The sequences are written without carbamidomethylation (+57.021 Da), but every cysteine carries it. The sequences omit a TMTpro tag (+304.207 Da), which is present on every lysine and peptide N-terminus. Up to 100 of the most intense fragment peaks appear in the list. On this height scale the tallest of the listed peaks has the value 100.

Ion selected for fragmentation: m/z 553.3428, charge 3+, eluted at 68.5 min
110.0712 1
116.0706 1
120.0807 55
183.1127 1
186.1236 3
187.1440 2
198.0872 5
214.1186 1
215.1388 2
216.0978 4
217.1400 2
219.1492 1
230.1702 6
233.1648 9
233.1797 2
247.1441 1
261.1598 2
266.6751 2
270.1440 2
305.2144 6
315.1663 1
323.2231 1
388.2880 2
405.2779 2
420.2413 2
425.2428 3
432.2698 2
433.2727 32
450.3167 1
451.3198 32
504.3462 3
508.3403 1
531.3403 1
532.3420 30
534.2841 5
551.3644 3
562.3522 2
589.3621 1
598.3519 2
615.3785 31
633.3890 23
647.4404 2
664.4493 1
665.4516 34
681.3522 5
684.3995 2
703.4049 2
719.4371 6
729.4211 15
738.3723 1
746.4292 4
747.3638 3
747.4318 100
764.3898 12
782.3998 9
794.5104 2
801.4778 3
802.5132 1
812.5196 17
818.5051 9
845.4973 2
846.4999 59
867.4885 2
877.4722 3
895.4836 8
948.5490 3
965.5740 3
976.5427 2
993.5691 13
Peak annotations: y1 +K = 451.3198; y3 +IT = 665.4516; y4 +F = 812.5196; b1 +Q = 433.2727; b2 +V = 532.3420; b3 +T = 633.3890; b4 +N = 747.4318; b5 +V = 846.4999; b6 +F = 993.5691; y3-18 = 647.4404; y4-18 = 794.5104; b3-18 = 615.3785; b4-18 = 729.4211; b6-17 = 976.5427; a1 = 405.2779; a2 = 504.3462; a4 = 719.4371; a5 = 818.5051; a6 = 965.5740; int NV-28 = 186.1236; int IT-28 = 187.1440; int TN-18 = 198.0872; int NV = 214.1186; int IT = 215.1388; int TN = 216.0978; int VF-28 = 219.1492; int FI-28 = 233.1648; int VF = 247.1441; int FI = 261.1598; int VTN = 315.1663; Imm-F = 120.0807; tag ion = 305.2144
Hits: {"QVTNVFITK": 0.99}
Modified residues: only the fixed ones
Elemental formula: C64[13C]14H130N14[15N]4O20
Error: +0.4 ppm
Taxon: Rattus norvegicus
Precursor neutral mass: 1657.007 Da
Order not shown by the fragments: I7-T8

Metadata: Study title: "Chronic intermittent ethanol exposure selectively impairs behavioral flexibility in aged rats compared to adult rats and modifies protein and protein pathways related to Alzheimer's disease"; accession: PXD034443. The sample comes from Rattus norvegicus. Experimental condition: material: hippocampus; time: young adult (8 weeks old at start); tmt mix: ethanol gavage and water gavage rats; fraction: 16. Proteins were subjected to digestion with trypsin. Source instrument: Q Exactive HF.